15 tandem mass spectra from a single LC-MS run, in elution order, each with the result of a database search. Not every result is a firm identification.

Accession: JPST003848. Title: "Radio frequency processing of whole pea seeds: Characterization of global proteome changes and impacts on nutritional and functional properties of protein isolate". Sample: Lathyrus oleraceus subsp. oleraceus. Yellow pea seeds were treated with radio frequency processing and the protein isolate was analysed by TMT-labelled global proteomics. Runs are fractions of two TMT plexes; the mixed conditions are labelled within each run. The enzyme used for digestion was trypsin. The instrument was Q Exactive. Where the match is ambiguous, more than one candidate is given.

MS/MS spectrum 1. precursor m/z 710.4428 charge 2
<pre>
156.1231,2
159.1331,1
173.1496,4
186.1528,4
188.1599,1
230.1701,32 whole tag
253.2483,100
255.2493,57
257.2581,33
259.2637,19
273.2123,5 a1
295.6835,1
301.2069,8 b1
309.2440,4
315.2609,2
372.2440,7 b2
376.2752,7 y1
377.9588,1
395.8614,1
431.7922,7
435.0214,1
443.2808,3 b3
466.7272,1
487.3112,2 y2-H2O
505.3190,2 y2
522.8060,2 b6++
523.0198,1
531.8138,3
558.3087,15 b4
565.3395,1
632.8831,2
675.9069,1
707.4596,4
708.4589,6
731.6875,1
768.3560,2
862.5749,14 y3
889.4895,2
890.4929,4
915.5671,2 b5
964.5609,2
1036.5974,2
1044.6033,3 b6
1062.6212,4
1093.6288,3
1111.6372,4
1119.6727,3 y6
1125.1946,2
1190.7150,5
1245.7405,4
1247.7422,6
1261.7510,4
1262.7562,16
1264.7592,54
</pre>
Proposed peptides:
#1 (tmt)-AAADK(tmt)EK(tmt) [very strong, 99%]
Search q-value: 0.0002

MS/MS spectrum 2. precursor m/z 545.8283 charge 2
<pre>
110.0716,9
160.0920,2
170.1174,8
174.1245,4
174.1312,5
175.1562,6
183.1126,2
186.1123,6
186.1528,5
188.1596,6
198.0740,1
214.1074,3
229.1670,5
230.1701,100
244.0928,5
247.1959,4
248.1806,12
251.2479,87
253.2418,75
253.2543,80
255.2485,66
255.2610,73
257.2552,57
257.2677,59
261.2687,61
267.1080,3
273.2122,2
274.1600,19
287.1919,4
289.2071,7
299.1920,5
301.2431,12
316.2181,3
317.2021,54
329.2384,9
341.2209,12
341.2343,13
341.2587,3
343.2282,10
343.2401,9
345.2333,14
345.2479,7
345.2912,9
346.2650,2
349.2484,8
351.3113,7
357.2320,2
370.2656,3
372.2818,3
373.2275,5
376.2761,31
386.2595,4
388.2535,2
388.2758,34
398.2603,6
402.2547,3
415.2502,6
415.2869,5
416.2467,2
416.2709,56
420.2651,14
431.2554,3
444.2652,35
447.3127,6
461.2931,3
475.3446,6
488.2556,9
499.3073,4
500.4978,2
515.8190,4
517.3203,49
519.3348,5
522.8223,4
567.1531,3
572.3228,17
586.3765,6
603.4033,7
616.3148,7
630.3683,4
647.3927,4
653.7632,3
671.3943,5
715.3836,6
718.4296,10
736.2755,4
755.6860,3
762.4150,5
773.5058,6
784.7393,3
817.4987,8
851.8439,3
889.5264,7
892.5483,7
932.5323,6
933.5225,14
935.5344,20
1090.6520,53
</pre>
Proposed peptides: not identified

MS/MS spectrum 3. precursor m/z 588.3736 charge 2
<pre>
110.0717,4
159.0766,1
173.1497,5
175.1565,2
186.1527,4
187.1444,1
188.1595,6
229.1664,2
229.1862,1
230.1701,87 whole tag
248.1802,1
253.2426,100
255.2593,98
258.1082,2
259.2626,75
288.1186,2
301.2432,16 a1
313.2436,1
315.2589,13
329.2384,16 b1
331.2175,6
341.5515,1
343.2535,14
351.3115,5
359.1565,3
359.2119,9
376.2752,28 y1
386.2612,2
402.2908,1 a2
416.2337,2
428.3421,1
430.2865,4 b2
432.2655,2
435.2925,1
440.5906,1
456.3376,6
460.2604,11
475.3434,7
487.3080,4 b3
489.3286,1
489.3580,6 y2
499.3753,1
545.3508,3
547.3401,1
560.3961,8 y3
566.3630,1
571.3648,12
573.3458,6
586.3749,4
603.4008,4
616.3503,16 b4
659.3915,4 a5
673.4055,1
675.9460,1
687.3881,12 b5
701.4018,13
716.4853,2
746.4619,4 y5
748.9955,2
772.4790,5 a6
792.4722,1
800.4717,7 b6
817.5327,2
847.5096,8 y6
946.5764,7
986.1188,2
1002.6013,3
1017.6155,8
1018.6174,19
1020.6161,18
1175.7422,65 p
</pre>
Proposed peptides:
#1 (tmt)-VTGEAIK(tmt) [moderate, 75%]
#2 other [very weak, 25%]

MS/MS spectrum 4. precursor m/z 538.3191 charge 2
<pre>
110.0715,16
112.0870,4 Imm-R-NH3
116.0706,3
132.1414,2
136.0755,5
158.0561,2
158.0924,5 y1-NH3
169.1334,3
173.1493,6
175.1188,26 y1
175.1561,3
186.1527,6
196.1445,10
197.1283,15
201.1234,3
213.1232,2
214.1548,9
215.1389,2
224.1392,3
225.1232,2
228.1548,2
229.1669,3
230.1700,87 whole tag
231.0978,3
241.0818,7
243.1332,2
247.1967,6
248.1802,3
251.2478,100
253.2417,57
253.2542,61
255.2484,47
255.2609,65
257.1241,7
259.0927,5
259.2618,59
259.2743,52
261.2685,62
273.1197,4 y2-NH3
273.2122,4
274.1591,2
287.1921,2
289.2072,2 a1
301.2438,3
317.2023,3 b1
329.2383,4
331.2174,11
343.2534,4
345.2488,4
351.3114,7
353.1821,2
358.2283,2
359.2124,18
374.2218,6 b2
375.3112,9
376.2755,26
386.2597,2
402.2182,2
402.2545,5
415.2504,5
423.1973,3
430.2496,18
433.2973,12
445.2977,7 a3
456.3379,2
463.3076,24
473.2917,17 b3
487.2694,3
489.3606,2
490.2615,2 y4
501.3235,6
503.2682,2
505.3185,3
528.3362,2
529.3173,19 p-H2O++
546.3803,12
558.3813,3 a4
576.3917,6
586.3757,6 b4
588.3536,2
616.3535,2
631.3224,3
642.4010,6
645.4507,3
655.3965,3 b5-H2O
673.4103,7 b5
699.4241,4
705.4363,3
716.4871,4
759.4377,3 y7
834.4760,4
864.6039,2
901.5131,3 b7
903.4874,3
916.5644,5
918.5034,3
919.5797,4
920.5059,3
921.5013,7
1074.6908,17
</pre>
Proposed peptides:
#1 (tmt)-SGVLSLDR [weak, 60%]
#2 other [weak, 40%]

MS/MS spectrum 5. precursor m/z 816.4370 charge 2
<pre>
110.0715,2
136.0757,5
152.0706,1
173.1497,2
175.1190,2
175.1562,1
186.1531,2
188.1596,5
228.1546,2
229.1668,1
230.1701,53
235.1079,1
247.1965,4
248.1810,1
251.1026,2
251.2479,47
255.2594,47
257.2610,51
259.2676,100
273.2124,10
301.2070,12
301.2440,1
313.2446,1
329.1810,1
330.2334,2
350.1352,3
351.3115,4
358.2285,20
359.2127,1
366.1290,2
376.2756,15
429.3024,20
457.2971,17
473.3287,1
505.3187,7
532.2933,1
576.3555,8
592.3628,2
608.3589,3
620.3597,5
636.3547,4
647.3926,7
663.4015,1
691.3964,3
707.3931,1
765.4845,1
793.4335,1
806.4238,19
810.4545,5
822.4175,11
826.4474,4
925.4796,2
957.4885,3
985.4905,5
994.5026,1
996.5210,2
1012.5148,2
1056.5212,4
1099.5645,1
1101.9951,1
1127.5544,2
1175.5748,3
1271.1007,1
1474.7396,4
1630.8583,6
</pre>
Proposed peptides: unknown

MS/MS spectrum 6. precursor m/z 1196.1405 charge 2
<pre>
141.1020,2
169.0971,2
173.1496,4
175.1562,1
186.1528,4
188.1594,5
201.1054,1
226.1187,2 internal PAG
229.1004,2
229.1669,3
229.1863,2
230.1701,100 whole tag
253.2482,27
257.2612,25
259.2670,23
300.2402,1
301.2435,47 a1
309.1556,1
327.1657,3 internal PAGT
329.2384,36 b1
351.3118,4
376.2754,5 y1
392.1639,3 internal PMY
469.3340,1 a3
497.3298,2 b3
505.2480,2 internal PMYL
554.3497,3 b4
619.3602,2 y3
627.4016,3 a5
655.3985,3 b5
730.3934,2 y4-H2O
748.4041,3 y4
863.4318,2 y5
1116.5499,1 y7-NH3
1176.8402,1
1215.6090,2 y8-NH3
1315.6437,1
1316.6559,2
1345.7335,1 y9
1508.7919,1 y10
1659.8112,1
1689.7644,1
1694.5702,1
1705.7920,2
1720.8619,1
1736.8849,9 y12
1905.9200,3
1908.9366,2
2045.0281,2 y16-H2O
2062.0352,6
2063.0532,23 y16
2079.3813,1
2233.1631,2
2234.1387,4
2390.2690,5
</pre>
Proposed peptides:
#1 (tmt)-VPAGTPMYLVNRDENEK(tmt) [very strong, 99%]
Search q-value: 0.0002
From protein: p54 protein (p54, O49927)
Protein positions: 182-198

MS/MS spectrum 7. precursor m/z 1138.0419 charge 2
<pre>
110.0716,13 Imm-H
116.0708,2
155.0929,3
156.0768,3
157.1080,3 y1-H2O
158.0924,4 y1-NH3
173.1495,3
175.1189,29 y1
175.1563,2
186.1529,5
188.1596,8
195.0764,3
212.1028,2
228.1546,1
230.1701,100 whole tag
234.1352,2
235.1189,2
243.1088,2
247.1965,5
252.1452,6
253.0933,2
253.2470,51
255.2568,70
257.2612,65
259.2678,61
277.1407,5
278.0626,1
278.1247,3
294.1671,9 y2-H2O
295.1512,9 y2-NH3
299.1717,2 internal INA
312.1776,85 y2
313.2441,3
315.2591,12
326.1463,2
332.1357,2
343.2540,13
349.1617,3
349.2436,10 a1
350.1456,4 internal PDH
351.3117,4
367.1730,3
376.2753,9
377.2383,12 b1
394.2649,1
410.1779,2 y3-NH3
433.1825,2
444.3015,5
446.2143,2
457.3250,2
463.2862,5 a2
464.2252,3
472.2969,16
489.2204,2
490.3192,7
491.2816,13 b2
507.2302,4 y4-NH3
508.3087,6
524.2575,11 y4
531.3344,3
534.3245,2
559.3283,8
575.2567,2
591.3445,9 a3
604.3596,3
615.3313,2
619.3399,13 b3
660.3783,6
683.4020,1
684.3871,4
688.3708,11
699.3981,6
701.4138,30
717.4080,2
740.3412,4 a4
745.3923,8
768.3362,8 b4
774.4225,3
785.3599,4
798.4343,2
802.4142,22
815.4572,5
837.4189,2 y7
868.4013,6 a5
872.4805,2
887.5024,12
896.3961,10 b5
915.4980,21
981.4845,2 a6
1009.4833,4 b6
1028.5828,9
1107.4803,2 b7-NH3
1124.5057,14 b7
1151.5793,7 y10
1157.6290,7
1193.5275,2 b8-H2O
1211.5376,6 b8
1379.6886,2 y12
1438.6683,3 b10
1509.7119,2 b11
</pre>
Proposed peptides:
#1 [+229.1629]-FNQC[+45.9877]QLDSINALEPDHR [strong, 90%]

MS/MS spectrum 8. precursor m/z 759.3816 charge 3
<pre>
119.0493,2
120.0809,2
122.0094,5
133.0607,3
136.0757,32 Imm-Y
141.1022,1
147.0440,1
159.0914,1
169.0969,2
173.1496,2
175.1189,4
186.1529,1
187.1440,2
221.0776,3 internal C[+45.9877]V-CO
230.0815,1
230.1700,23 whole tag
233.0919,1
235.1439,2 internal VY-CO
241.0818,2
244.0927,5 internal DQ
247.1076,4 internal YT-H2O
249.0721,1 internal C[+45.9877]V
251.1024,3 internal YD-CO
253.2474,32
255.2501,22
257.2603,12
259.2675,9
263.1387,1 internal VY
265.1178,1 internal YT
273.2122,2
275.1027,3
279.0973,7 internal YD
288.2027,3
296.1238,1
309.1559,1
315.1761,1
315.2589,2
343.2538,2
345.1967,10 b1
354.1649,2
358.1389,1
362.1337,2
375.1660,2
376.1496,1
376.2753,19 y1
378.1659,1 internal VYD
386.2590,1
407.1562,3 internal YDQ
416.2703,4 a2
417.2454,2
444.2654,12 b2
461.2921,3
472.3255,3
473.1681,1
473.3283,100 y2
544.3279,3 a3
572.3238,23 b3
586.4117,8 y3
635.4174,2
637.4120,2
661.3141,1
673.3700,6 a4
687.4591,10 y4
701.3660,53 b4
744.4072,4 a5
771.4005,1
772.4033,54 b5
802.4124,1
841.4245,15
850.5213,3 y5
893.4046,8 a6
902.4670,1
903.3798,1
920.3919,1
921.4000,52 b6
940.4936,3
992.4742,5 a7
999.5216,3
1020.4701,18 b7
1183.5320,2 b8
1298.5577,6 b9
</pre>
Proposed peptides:
#1 [+229.1629]-DVQEAC[+45.9877]VYDQYTLPK[+229.1629] [strong, 90%]

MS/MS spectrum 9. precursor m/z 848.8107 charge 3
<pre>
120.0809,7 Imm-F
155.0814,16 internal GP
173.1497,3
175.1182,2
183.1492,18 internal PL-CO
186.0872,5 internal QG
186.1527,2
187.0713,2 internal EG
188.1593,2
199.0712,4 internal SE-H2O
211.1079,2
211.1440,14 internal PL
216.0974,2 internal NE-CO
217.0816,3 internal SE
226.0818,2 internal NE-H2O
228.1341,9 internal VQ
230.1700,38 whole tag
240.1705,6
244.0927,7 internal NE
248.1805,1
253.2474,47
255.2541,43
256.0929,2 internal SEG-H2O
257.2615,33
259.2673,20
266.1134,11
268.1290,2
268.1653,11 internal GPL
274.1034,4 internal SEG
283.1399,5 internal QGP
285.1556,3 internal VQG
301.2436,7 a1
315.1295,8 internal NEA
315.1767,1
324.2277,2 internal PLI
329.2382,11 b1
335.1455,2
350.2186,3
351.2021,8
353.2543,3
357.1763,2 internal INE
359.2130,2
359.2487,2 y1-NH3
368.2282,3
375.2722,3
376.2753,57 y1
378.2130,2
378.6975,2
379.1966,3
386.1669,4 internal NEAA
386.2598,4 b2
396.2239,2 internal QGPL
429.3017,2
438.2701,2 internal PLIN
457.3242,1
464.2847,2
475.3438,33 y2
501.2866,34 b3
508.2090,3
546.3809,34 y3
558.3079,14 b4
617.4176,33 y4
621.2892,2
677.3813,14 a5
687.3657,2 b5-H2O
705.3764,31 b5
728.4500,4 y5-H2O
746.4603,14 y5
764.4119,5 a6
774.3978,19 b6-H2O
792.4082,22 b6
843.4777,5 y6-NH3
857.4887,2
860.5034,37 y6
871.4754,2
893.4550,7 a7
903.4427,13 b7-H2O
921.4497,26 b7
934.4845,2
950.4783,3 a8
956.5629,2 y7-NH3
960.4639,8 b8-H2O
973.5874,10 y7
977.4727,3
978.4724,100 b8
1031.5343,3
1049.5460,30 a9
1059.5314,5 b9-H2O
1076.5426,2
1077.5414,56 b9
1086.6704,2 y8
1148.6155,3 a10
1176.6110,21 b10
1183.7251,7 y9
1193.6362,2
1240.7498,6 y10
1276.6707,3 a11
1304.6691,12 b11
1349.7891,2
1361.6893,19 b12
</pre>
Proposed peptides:
#1 (tmt)-VGDGFSEGVVQGPLINEAAVK(tmt) [very strong, 99%]
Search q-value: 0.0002
From protein: Succinate-semialdehyde dehydrogenase (KIW84_010327, A0A9D4YJN2)
Protein positions: 407-427

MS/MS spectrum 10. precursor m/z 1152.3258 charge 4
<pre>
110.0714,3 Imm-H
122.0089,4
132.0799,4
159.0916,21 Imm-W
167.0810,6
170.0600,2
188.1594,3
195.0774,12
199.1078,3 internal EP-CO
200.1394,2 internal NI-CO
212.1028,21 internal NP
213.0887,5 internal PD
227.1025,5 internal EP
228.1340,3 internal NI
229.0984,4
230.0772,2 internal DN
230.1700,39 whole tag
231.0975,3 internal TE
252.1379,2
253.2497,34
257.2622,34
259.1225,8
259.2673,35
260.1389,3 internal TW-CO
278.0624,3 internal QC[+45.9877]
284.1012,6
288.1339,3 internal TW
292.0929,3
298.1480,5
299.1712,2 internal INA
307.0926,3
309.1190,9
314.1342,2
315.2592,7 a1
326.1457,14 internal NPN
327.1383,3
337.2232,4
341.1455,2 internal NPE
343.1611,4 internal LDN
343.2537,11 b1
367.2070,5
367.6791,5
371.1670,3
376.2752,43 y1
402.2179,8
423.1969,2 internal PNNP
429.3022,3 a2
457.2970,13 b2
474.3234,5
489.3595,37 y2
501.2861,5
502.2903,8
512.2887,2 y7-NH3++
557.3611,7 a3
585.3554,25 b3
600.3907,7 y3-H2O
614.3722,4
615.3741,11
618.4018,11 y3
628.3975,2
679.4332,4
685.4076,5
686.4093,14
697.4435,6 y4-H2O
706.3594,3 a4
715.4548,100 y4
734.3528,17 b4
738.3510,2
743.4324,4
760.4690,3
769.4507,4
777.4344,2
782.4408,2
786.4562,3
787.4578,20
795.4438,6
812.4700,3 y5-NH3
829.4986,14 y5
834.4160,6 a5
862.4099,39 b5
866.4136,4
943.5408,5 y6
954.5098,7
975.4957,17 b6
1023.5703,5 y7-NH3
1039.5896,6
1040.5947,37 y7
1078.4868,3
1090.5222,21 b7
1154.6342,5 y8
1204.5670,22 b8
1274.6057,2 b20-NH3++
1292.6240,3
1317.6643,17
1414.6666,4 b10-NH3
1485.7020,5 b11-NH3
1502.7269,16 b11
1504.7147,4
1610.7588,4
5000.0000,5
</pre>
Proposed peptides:
#1 [+229.1629]-LNQC[+45.9877]QLDNINALEPDHRVESEAGLTETWNPNNPELK[+229.1629] [strong, 90%]

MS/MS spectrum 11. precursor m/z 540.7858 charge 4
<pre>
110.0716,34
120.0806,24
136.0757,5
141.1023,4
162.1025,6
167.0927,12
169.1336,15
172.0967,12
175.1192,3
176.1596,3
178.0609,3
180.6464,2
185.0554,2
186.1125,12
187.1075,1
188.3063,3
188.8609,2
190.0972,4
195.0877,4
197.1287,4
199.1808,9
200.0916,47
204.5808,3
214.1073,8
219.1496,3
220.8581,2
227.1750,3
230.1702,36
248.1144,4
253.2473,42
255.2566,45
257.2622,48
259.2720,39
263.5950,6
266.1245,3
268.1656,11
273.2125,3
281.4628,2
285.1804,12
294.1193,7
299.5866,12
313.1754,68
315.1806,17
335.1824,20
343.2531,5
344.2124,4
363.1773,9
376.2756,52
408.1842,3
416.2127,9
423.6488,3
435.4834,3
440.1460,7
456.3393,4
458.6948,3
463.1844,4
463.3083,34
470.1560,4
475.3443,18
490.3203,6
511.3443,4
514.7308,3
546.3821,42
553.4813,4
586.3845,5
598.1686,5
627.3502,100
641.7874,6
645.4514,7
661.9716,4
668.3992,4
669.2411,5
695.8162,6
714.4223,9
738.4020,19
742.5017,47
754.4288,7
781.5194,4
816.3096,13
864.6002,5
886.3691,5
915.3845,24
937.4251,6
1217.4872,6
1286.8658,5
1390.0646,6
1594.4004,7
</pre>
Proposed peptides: no peptide assigned

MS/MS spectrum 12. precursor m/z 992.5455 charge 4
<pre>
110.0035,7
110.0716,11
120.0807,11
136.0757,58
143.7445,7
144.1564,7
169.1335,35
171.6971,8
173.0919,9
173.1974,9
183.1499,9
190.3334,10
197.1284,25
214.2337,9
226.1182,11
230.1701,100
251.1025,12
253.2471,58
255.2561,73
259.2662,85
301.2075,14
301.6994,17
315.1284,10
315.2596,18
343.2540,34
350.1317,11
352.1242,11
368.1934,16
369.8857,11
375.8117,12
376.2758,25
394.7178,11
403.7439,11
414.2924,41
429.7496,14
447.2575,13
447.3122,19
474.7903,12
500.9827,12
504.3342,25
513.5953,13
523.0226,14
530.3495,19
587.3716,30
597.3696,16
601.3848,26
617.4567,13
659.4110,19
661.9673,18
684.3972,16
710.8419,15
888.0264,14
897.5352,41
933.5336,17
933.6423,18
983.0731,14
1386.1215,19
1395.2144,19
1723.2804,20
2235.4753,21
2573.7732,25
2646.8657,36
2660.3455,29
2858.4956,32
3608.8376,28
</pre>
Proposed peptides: no reliable match

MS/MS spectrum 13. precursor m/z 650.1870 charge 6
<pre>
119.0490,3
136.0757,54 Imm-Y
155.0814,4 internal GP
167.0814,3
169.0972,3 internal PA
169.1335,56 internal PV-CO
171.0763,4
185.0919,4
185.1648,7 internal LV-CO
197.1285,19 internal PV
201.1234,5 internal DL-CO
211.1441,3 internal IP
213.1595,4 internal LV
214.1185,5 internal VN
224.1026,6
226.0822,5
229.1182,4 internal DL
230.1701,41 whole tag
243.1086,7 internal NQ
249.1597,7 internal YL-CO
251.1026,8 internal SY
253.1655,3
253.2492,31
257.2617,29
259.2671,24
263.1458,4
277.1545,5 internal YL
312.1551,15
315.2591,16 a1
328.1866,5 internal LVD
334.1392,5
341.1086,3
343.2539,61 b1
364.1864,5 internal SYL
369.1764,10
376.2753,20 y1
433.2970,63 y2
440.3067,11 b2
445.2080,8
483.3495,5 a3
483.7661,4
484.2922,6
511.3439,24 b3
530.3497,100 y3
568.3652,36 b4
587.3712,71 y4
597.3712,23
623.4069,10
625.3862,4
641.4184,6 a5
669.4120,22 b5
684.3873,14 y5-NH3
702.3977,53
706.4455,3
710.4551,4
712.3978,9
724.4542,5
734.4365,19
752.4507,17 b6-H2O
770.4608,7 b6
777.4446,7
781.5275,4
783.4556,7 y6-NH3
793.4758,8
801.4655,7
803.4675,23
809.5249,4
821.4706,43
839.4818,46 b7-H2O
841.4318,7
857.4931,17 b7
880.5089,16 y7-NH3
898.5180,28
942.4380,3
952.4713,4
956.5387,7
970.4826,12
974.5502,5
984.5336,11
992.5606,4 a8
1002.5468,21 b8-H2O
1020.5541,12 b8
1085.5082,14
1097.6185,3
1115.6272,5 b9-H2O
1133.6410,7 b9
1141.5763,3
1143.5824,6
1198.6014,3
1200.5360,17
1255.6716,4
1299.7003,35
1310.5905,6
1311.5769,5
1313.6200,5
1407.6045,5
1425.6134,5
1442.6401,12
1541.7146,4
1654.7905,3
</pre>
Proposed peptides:
#1 (tmt)-LPAGTTSYLVNQDDEEDLRLVDLVIPVNGPGK(tmt) [strong, 90%]
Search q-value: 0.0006

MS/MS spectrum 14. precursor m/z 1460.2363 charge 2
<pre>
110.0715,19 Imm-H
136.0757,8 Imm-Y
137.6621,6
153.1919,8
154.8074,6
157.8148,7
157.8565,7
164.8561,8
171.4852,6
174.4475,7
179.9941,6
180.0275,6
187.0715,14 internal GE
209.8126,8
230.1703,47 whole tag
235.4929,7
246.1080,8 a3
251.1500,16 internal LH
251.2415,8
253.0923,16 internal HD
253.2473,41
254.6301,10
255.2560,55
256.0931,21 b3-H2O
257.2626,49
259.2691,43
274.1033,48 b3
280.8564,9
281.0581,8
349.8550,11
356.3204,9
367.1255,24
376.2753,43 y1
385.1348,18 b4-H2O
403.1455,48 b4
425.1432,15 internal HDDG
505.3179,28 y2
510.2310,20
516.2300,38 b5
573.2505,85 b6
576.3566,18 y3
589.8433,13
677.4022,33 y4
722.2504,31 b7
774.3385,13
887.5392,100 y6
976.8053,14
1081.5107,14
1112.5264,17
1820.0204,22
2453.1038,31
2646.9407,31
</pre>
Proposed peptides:
#1 [+42.0106]-SSGELGC[+45.9877]IYASLILHDDGIPITAEK[+229.1629] [strong, 90%]
From protein: 60S acidic ribosomal protein P1 (KIW84_052253, A0A9D5AEN7)
Protein positions: 2-26

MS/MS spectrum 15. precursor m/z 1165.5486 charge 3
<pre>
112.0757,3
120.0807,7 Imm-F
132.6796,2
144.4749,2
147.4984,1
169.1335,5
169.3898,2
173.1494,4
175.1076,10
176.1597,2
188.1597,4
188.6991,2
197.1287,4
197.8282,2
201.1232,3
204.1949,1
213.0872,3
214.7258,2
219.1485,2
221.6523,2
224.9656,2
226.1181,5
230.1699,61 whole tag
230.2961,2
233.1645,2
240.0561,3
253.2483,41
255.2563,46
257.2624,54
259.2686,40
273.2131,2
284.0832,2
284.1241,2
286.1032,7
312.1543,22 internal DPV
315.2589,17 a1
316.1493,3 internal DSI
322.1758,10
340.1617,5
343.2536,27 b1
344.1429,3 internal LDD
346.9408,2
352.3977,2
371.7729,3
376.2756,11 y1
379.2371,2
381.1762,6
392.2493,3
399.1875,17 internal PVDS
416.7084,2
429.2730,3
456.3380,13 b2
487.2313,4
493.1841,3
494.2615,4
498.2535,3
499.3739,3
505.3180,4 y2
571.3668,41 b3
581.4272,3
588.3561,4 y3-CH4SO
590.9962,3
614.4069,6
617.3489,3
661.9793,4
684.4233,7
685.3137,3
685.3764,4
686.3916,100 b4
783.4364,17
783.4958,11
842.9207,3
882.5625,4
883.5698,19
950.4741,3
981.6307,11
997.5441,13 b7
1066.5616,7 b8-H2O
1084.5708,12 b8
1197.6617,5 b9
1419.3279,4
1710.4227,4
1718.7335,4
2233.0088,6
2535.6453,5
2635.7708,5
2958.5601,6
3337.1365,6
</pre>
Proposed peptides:
#1 [+229.1629]-LLDDPVDSIIFGC[+45.9877]SSC[+45.9877]AEEEERLM[+15.9949]EK[+229.1629] [strong, 90%]
From protein: Cupin type-1 domain-containing protein (KIW84_024656, A0A9D5BCZ9)
Protein positions: 400-425